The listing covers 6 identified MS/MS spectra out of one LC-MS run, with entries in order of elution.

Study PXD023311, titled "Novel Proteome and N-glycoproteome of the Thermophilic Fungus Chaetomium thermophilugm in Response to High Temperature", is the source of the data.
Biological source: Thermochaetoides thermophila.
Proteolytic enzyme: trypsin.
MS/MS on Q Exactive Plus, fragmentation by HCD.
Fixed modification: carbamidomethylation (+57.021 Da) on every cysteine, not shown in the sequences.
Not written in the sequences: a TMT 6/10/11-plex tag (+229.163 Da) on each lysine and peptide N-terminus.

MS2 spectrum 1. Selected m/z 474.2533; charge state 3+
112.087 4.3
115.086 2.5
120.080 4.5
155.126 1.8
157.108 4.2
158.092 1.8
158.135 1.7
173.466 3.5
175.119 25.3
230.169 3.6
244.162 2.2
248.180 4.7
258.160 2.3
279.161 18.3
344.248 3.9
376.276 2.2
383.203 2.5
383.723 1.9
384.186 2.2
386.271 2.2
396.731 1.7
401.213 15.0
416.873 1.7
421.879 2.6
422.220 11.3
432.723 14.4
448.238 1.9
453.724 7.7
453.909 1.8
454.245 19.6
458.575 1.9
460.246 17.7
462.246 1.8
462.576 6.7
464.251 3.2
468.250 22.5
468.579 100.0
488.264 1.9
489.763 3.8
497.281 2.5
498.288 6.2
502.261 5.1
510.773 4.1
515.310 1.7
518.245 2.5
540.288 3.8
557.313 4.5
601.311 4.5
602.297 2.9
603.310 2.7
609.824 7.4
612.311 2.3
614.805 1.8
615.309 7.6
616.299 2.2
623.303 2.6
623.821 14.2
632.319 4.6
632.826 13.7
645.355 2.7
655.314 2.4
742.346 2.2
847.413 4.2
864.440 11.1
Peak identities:
- y1+ +R, 175.119
- y3+ +PE, 401.213
- y4+ +R, 557.313
- y4++, 279.161
- y7++ +FSD, 453.724
- y8++ +E, 518.245
- b1+ +R, 386.271
- b2+ +E, 515.310
- b2++, 258.160
- b5+ +FSD, 864.440
- b5++, 432.723
- b6++ +R, 510.773
- b8++ +PE, 623.821
- y1-H2O+, 157.108
- y1-NH3+, 158.092
- y3-H2O+, 383.203
- y3-NH3+, 384.186
- y4-NH3+, 540.288
- y5-NH3+, 655.314
- y6-NH3+, 742.346
- b2-NH3+, 498.288
- b3-NH3+, 645.355
- b5-NH3+, 847.413
- b6-NH3++, 502.261
- b8-NH3++, 615.309
- precursor-H2O+++, 468.250
- precursor-NH3+++, 468.579
- R-NH3 immonium, 112.087
- F immonium, 120.080
- cleaved tag, 230.169
Ranking:
1. REFSDRPER (almost certain)

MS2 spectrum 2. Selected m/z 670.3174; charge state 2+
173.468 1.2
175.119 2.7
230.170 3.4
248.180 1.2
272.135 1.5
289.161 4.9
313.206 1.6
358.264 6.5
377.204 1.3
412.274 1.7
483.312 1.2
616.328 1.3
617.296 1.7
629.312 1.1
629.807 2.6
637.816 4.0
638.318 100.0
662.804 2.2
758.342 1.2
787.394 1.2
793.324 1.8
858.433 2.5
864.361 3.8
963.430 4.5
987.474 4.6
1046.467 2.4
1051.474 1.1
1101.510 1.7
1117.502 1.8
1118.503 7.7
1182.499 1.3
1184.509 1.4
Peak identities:
- y1+ +R, 175.119
- y2+ +N, 289.161
- y7+, 793.324
- y8+ +A, 864.361
- y9+ +V, 963.430
- b1+ +M(+15.99), 377.204
- b8+, 1051.474
- y2-NH3+, 272.135
- b2-CH4SO+, 412.274
- b3-CH4SO+, 483.312
- b4-H2O+, 616.328
- b6-CH4SO+, 787.394
- b7-CH4SO+, 858.433
- b8-CH4SO+, 987.474
- precursor-CH4SO++, 638.318
- cleaved tag, 230.170
Ranking:
1. M(+15.99)VASCGAENR (highly likely)

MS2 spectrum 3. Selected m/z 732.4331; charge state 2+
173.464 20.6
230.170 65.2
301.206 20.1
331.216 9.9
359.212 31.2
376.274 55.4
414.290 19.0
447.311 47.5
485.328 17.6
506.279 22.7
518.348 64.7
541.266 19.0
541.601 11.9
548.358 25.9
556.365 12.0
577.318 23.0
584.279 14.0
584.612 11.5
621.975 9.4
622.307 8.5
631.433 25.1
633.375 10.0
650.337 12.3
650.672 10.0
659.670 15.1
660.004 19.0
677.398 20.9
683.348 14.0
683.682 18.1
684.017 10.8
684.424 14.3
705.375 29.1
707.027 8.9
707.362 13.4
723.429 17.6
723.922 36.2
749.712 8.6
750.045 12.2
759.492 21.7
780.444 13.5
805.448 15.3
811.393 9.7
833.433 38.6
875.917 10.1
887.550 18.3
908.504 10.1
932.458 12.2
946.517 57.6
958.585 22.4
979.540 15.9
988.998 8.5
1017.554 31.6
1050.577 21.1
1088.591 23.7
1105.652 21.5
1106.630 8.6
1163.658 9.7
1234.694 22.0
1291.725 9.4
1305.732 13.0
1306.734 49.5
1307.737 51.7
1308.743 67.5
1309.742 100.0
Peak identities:
- y1+ +K, 376.274
- y2+ +A, 447.311
- y3+ +A, 518.348
- y4+ +D, 633.375
- y5+ +F, 780.444
- y6+ +Q, 908.504
- y7+ +A, 979.540
- y8+ +A, 1050.577
- y9+ +I, 1163.658
- b1+ +A, 301.206
- b2+ +I, 414.290
- b3+ +A, 485.328
- b4+ +A, 556.365
- b5+ +Q, 684.424
- b7+ +FD, 946.517
- b8+ +A, 1017.554
- b9+ +A, 1088.591
- precursor-H2O++, 723.429
- precursor-NH3++, 723.922
- cleaved tag, 230.170
Ranking:
1. AIAAQFDAAK (almost certain)

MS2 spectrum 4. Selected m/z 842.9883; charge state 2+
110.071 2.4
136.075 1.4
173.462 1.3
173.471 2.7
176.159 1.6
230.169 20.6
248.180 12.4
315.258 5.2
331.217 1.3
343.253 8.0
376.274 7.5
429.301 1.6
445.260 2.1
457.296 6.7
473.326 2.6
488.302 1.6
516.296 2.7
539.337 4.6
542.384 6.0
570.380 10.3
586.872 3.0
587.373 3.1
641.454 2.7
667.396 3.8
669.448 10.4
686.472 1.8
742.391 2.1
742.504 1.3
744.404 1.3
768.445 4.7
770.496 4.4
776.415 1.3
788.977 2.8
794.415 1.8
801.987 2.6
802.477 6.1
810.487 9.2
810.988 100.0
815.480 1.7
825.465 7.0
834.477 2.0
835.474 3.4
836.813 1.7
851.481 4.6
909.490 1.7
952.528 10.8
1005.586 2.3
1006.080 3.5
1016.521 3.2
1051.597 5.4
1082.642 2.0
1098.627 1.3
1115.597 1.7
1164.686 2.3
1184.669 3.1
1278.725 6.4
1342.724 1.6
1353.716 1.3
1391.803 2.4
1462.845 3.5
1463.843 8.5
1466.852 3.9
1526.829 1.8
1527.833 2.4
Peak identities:
- y1+ +K, 376.274
- y2+ +Y, 539.337
- y3+ +Q, 667.396
- y4+ +T, 768.445
- y6+ +TM(+15.99), 1016.521
- y7+ +V, 1115.597
- y9+ +NL, 1342.724
- b1+ +I, 343.253
- b2+ +N, 457.296
- b3+ +L, 570.380
- b4+ +V, 669.448
- b5+ +T, 770.496
- y5-CH4SO+, 851.481
- y6-CH4SO+, 952.528
- y7-CH4SO+, 1051.597
- y8-CH4SO+, 1164.686
- y9-CH4SO+, 1278.725
- b8-CH4SO+, 1082.642
- a1+, 315.258
- a2+, 429.301
- a3+, 542.384
- a4+, 641.454
- a5+, 742.504
- precursor-CH4SO++, 810.988
- precursor-NH3++, 834.477
- Y immonium, 136.075
- cleaved tag, 230.169
Ranking:
1. INLVTM(+15.99)TQYK (almost certain)

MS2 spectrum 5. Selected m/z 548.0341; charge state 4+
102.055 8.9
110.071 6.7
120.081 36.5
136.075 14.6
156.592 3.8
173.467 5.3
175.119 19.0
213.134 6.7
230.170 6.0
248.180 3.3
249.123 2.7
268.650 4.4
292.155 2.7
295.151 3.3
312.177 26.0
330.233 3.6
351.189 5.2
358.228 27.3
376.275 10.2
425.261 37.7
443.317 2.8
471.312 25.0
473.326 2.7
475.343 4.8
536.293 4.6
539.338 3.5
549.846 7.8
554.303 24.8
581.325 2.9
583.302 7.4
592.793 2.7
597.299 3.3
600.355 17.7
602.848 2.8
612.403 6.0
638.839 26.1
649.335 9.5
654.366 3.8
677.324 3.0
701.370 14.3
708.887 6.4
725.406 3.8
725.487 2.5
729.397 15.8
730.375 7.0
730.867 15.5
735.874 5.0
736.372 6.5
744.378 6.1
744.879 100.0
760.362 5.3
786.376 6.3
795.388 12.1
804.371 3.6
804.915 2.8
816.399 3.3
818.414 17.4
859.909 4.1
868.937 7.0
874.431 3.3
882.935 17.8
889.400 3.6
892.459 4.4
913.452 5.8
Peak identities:
- y1+ +R, 175.119
- y2+ +H, 312.177
- y2++, 156.592
- y3+ +I, 425.261
- y3++, 213.134
- y4+ +E, 554.303
- y5+ +F, 701.370
- y5++, 351.189
- y6+ +D, 816.399
- y7+ +P, 913.452
- y9++ +RD, 592.793
- y10++ +L, 649.335
- y11++ +Y, 730.867
- y12++ +E, 795.388
- y13++ +E, 859.909
- b1+ +Q, 358.228
- b2+ +L, 471.312
- b3+ +E, 600.355
- b4+ +E, 729.397
- b5+ +Y, 892.459
- b7++ +LR, 581.325
- b8++ +D, 638.839
- b10++ +PD, 744.879
- b11++ +F, 818.414
- b12++ +E, 882.935
- y2-NH3+, 295.151
- y4-H2O+, 536.293
- y4-H2O++, 268.650
- y12-H2O++, 786.376
- b10-H2O++, 735.874
- b10-NH3++, 736.372
- a1+, 330.233
- a2+, 443.317
- E immonium, 102.055
- H immonium, 110.071
- F immonium, 120.081
- Y immonium, 136.075
- cleaved tag, 230.170
Ranking:
1. QLEEYLRDPDFEIHR (almost certain)
Another precursor seems to contribute: HSEFISYPIYLHVK (4+, m/z 548.56): y1+ 376.275, y2+ 475.343, b3+ 583.302, y3+ 612.403, y4+ 725.487, b4+ 730.375

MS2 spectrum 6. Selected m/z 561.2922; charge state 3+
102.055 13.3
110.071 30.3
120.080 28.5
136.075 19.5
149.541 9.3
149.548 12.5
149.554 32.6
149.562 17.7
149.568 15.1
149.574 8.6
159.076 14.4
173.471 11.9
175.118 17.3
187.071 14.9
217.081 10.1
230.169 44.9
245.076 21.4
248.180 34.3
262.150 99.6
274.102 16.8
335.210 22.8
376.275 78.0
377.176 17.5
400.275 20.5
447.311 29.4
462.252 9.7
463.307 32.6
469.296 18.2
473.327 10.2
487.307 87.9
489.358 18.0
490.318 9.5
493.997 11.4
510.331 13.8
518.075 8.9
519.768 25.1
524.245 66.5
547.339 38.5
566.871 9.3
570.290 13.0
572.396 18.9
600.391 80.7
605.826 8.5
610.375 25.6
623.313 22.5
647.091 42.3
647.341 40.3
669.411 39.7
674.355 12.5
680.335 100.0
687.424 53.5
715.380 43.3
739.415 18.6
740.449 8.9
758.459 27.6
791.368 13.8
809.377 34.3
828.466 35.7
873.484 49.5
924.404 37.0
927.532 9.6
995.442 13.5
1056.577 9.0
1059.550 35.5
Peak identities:
- y1+ +R, 175.118
- y2+ +S, 262.150
- y3+ +D, 377.176
- y4+ +F, 524.245
- y5+ +V, 623.313
- y6+ +G, 680.335
- y7+ +E, 809.377
- y8+ +D, 924.404
- y9+ +A, 995.442
- b2+ +GI, 400.275
- b3+ +S, 487.307
- b4+ +I, 600.391
- b5+ +S, 687.424
- b6+ +A, 758.459
- b7+ +D, 873.484
- b9+ +EG, 1059.550
- y7-H2O+, 791.368
- b3-H2O+, 469.296
- b5-H2O+, 669.411
- b6-H2O+, 740.449
- a4+, 572.396
- internal SA, 159.076
- internal AD, 187.071
- internal DE-CO, 217.081
- internal DE, 245.076
- internal SAD, 274.102
- E immonium, 102.055
- F immonium, 120.080
- cleaved tag, 230.169
Ranking:
1. GISISADEGVFDSR (almost certain)